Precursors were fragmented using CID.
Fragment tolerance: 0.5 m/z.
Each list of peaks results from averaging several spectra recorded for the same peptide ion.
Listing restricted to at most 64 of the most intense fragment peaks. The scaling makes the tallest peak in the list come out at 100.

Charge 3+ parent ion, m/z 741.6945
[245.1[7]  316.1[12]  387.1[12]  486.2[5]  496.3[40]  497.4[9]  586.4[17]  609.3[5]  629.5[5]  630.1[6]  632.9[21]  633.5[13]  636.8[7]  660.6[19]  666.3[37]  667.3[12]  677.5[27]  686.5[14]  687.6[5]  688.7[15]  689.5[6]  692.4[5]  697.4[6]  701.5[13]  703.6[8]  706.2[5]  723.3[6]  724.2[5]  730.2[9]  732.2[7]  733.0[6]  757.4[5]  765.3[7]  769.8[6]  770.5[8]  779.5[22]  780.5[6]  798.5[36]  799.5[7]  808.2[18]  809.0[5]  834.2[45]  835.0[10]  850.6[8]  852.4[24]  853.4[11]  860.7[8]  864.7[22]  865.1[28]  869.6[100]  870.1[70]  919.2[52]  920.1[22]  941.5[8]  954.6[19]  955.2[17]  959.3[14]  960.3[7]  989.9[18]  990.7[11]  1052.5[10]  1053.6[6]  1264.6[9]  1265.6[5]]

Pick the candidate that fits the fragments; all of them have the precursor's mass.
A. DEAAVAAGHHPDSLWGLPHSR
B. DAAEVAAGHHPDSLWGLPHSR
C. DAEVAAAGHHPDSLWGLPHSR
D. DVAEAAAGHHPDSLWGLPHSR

Option A: DEAAVAAGHHPDSLWGLPHSR.

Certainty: 0.99
Fragment ions: 316.1 = b3, 387.1 = b4, 486.2 = b5, 496.3 = y4, 497.4 = y4 iso1, 586.4 = b12 2+, 609.3 = y5, 632.9 = y11 2+, 636.8 = y18 3+, 660.6 = y19 3+, 666.3 = y6, 677.5 = b14-H2O 2+, 686.5 = b14 2+, 692.4 = y12-H2O 2+, 701.5 = y12 2+, 703.6 = y20 3+, 769.8 = y13 2+, 779.5 = b15 2+, 798.5 = y14 2+, 808.2 = b16 2+, 834.2 = y15 2+, 852.4 = y7, 853.4 = y7 iso1, 864.7 = b17 2+, 869.6 = y16 2+, 919.2 = y17 2+, 954.6 = y18 2+, 959.3 = b10, 960.3 = b10 iso1, 989.9 = y19 2+, 1052.5 = y9, 1053.6 = y9 iso1, 1264.6 = y11, 1265.6 = y11 iso1